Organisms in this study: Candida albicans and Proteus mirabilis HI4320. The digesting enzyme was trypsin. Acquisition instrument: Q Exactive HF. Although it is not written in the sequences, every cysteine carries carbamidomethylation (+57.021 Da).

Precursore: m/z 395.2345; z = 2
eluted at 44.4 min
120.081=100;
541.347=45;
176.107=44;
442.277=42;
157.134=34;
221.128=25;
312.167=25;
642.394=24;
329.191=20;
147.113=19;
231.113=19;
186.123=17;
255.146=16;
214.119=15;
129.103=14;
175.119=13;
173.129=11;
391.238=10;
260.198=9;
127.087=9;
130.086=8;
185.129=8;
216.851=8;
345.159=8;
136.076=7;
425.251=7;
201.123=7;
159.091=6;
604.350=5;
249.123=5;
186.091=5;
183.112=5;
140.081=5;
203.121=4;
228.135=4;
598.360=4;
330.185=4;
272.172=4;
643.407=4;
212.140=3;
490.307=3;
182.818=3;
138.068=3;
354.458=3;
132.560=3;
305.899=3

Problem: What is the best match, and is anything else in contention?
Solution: FTVLGPR (99%)

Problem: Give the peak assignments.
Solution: 175.119 y1; 272.172 y2; 329.191 y3; 442.277 y4; 541.347 y5; 642.394 y6; 249.123 b2; 255.146 y2-NH3; 312.167 y3-NH3; 425.251 y4-NH3; 231.113 b2-H2O; 330.185 b3-H2O; 221.128 a2; 173.129 int. TV-CO; 183.112 int. TV-H2O; 201.123 int. TV; 120.081 F immonium

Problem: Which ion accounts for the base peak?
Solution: Assignment for m/z 120.081: F immonium, i.e. the immonium ion of phenylalanine.

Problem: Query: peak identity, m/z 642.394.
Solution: The peak at m/z 642.394 is assigned to y6, which represents the last 6 residues (TVLGPR), charge 1+.

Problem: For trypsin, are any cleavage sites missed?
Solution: No missed cleavages.

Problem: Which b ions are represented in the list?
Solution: b2.